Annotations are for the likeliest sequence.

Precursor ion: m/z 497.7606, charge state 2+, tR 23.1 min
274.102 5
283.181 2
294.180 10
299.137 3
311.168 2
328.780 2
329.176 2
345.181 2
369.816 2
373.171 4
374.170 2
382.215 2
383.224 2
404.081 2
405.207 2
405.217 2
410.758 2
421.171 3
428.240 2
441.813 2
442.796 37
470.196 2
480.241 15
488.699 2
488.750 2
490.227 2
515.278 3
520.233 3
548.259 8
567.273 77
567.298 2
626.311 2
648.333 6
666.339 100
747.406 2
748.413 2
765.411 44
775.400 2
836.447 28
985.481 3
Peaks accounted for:
y6: 666.339
y5: 567.273
y7: 765.411
y8: 836.447
y4: 480.241
y2: 294.180
y6-18: 648.333
internal SGE: 274.102
internal VSGE: 373.171
b6: 515.278
internal SGEF: 421.171
b5: 428.240
precursor-18^2+: 488.750
y3-18: 405.207
b4: 329.176
y7-18: 747.406
b4-18: 311.168
Best hit: GTAVVSGEFK - 99%
Modified residues: none; Molecular formula: C44H71N11O15; Calculated monoisotopic mass: 993.5131 Da; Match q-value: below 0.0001; From protein: Thioredoxin-dependent peroxide reductase, mitochondrial (PRDX3, P35705); Order not fixed by the main ion series: G1-T2, G7-E8, F9-K10

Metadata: Derived from Bos taurus. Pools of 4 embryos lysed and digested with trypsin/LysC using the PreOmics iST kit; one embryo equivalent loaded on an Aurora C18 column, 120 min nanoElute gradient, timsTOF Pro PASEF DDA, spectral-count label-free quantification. Digest: trypsin. Acquisition was done on timsTOF.